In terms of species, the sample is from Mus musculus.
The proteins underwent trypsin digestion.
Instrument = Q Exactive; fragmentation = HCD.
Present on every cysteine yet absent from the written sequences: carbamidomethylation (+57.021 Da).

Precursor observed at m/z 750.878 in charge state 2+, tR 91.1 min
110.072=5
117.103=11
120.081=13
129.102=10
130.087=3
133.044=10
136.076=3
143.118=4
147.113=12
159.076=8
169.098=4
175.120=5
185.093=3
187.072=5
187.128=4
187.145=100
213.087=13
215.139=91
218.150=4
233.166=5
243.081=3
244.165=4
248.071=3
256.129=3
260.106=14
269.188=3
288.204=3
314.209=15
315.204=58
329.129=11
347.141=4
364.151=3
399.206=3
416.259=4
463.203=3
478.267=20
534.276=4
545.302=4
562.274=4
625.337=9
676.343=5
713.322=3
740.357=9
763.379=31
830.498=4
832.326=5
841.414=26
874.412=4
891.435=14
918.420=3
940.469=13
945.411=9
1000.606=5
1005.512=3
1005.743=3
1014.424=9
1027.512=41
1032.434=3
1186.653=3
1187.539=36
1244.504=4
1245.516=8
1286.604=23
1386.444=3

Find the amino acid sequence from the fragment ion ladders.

Converting the precursor at m/z 750.878 (2+) to neutral mass gives 1499.741 Da.

The y ladder begins at 19.018 (water plus a proton) and is read from the C-terminus:
y1 147.113: +128.095 = K
y2 218.150: +71.037 = A
y3 315.204: +97.054 = P
y4 478.267: +163.063 = Y
y5 625.337: +147.070 = F
y6 740.357: +115.020 = D
y7 841.414: +101.057 = T
y8 940.469: +99.055 = V
y9 1027.512: +87.043 = S
y10 1187.539: +160.027 = C(+57.02)
y11 1286.604: +99.065 = V
Interval from the last y ion to the full peptide (MH+): 214.14 = a gap (could be L/I + T, in either order)

Starting from a proton (1.007), the b series reads from the N-terminus:
b2 215.139: +214.132 = a gap (could be L/I + T, in either order)
b3 314.209: +99.070 = V

The steps fix <214.132>VCSVTDFYPAK, where a mass stands for residues that they leave open.

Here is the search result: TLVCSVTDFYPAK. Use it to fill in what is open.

The gap of 214.132 is TL, calculated 214.132.
Peptide mass: 1499.733 Da (calculated).

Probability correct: 99%
Fragment matches: 120.081 immonium F, 129.102 y1-H2O+, 130.087 y1-NH3+, 133.044 immonium C(cam), 136.076 immonium Y, 147.113 y1+, 169.098 int PA, 187.145 a2+, 215.139 b2+, 218.150 y2+, 248.071 int CS, 260.106 int VC, 314.209 b3+, 315.204 y3+, 329.129 int VCS-H2O, 347.141 int VCS, 364.151 int TDF, 478.267 y4+, 625.337 y5+, 740.357 y6+, 841.414 y7+, 940.469 y8+, 1027.512 y9+, 1187.539 y10+, 1286.604 y11+